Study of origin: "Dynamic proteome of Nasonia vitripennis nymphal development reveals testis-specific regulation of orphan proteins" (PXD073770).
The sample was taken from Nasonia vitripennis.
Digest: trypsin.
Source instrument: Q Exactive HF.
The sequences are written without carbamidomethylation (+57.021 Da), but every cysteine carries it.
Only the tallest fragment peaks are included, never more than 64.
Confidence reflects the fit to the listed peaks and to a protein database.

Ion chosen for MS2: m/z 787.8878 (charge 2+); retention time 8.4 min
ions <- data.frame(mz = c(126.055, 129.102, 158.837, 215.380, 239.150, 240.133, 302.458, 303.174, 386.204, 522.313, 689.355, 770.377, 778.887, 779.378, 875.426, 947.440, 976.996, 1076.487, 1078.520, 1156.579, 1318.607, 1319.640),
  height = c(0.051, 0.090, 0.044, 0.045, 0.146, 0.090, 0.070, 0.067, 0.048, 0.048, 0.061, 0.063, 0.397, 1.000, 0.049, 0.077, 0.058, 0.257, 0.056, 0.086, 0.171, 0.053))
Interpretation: QKEIEEEKEEQR [very high]
Calculated mass: 1573.7584 Da
Explained intensity: 76%
Bonds covered: 6 of 11
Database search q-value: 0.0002
Observed mass: 1573.761 Da
Ion assignments:
| m/z | ion |
|---|---|
| 239.150 | b2-H2O |
| 240.133 | b2-NH3 |
| 303.174 | y2 |
| 386.204 | b3 |
| 689.355 | y5 |
| 778.887 | parent-H2O++ |
| 779.378 | parent-NH3++ |
| 947.440 | y7 |
| 1076.487 | y8 |
| 1318.607 | y10 |